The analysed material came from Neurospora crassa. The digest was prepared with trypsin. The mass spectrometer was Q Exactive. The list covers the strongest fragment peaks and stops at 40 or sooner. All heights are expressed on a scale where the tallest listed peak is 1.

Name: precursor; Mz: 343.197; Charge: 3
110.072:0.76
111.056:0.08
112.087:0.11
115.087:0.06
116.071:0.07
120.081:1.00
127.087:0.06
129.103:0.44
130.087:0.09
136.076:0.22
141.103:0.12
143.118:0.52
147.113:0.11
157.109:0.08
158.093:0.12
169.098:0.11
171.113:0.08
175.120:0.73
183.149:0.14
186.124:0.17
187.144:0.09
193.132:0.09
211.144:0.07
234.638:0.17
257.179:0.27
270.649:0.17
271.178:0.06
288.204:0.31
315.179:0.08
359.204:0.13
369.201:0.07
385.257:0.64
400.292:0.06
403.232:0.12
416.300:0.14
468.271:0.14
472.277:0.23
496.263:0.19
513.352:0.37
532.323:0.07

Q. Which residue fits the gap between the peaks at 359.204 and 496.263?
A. Difference 137.059, in line with histidine (H) (residue mass 137.059).

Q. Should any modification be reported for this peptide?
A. No, none.

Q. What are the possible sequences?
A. RTTHFPLR - 0.99

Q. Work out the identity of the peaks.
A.
120.081: imm(F)
110.072: imm(H)
175.120: y1
385.257: y3
288.204: y2
496.263: b4
468.271: a4
183.149: int PL-CO
359.204: b3
158.093: y1-NH3
112.087: imm(R-NH3)
193.132: y3²⁺
157.109: y1-H2O
532.323: y4
211.144: int PL
271.178: y2-NH3